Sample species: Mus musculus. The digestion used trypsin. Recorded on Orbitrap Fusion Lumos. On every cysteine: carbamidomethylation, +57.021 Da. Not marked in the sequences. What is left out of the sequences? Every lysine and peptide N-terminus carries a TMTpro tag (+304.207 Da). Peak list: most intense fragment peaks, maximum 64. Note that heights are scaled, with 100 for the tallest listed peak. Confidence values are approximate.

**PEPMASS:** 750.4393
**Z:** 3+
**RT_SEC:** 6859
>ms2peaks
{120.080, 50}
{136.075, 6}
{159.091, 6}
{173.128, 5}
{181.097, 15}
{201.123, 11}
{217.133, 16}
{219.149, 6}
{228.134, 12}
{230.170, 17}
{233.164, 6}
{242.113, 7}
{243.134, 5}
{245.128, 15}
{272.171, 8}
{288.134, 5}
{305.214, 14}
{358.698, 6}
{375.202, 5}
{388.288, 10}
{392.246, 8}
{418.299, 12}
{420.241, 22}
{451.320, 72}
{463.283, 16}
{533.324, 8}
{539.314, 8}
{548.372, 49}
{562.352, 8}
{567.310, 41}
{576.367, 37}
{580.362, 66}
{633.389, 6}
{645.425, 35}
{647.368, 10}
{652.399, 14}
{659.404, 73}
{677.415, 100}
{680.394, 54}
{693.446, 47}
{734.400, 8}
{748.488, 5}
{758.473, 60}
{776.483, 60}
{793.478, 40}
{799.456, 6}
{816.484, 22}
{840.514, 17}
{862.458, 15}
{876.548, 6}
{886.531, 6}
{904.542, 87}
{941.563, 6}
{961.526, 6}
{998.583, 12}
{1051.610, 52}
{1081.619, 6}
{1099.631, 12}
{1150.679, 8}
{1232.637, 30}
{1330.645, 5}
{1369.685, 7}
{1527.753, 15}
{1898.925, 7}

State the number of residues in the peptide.
A total of 15 residues.

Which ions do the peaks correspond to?
y1: 451.320
y2: 580.362
y3: 693.446
y4: 840.514
y5: 941.563
y6: 998.583
y7: 1099.631
b1: 392.246
b2: 463.283
b3: 576.367
b4: 677.415
b5: 776.483
b6: 904.542
b7: 1051.610
b8: 1150.679
y2-H2O: 562.352
y7-H2O: 1081.619
b4-H2O: 659.404
b5-H2O: 758.473
b6-H2O: 886.531
a3: 548.372
a5: 748.488
a6: 876.548
int TV-CO: 173.128
int TV: 201.123
int VQ: 228.134
int IE: 243.134
int VQF: 375.202
F immonium: 120.080
whole tag: 305.214

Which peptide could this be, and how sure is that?
#1 SALTVQFVTGTFIEK 0.99

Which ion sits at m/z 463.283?
m/z 463.283, ion b2, the first 2 residues (SA), charge 1+.